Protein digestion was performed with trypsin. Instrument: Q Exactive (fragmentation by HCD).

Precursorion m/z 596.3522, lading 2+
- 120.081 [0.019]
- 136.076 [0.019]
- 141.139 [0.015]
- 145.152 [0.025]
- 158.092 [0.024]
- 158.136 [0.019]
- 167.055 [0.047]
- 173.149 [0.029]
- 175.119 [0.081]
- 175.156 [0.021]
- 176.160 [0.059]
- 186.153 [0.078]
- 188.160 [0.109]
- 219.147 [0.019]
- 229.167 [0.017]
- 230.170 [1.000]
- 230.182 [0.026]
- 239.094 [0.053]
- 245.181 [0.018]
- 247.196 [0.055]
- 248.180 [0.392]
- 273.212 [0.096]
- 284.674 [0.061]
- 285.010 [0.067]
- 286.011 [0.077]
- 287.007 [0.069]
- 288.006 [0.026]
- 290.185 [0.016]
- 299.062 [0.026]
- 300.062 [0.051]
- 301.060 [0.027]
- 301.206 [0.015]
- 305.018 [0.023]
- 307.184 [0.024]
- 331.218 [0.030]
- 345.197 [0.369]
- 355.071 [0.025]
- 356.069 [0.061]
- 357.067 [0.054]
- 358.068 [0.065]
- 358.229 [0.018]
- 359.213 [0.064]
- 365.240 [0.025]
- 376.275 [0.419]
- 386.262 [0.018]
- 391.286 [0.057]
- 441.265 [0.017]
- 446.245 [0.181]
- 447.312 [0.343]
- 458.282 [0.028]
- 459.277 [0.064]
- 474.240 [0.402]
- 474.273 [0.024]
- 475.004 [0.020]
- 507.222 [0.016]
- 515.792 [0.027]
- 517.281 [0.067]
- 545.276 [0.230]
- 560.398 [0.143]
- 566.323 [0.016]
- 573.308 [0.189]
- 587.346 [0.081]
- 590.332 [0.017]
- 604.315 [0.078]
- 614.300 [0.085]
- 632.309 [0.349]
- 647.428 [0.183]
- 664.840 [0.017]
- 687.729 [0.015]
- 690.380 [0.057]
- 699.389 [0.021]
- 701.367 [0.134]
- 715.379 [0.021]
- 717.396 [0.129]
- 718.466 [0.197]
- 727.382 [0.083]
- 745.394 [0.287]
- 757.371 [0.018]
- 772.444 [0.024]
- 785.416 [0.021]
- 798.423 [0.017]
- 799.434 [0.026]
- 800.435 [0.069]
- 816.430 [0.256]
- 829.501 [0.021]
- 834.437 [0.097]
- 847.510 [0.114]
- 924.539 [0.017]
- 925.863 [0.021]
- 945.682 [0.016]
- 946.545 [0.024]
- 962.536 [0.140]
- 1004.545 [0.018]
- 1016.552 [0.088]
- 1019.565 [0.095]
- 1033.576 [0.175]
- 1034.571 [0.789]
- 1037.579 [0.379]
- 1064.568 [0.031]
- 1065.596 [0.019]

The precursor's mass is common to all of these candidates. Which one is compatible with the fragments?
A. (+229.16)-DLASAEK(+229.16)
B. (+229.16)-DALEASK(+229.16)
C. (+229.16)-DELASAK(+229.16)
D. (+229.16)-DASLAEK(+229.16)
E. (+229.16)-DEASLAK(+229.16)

E, peptide (+229.16)-DEASLAK(+229.16).

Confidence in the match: 0.99
Identified fragments: tag ion (230.17) | b1 (345.20) | y1 (376.28) | a2 (446.25) | y2 (447.31) | b2 (474.24) | a3 (517.28) | b3 (545.28) | y3 (560.40) | precursor-H2O++ (587.35) | a4 (604.32) | b4-H2O (614.30) | b4 (632.31) | y4 (647.43) | a5 (717.40) | y5 (718.47) | b5-H2O (727.38) | b5 (745.39) | b6-H2O (798.42) | b6 (816.43) | y6-H2O (829.50) | y6 (847.51)